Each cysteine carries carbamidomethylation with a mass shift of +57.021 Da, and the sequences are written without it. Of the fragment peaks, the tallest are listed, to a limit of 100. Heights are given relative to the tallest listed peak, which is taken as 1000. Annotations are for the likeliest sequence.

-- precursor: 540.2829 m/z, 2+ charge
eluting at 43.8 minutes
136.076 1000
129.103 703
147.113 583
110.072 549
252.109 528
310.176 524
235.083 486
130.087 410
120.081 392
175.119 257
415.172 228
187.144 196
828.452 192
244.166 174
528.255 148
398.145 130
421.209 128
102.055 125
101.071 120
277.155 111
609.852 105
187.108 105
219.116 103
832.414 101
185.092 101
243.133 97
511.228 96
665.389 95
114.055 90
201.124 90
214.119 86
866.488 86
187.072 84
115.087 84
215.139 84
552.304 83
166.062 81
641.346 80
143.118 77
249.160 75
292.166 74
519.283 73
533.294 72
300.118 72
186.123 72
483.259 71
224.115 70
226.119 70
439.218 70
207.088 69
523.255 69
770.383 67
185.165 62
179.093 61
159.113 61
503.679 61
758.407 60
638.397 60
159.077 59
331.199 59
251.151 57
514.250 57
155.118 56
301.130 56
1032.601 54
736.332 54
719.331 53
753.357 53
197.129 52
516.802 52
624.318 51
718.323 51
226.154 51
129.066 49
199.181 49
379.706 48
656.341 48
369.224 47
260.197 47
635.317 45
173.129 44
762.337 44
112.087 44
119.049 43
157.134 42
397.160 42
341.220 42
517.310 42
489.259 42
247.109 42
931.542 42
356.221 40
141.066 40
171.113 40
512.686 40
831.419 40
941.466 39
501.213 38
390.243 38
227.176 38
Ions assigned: [(147.113, "y1"), (310.176, "y2"), (439.218, "y3"), (552.304, "y4"), (665.389, "y5"), (828.452, "y6"), (483.259, "y7^2"), (252.109, "b2"), (415.172, "b3"), (528.255, "b4"), (641.346, "b5"), (770.383, "b6"), (129.103, "y1-H2O"), (130.087, "y1-NH3"), (292.166, "y2-H2O"), (421.209, "y3-H2O"), (235.083, "b2-NH3"), (397.160, "b3-H2O"), (398.145, "b3-NH3"), (511.228, "b4-NH3"), (624.318, "b5-NH3"), (753.357, "b6-NH3"), (224.115, "a2"), (199.181, "internal LL-CO"), (215.139, "internal LE-CO"), (227.176, "internal LL"), (243.133, "internal LE"), (249.160, "internal YL-CO"), (277.155, "internal YL"), (301.130, "internal HY"), (356.221, "internal LLE"), (519.283, "internal YLLE"), (102.055, "E immonium"), (110.072, "H immonium"), (136.076, "Y immonium")]
Assignment: NHYLLEYK - firm
Mods: none; Formula: C51H74N12O14; Theoretical neutral mass: 1078.5447 Da; Cleavages seen: 7 of 7; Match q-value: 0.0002; Taxon: Homo sapiens

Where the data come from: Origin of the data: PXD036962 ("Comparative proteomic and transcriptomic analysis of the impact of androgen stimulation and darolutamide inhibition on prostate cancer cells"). Derived from Homo sapiens. Conditions of this sample: strain: VCaP; material: prostate cancer cell line. Protease for the digest: trypsin. Instrument: Q Exactive Plus; fragmentation: HCD.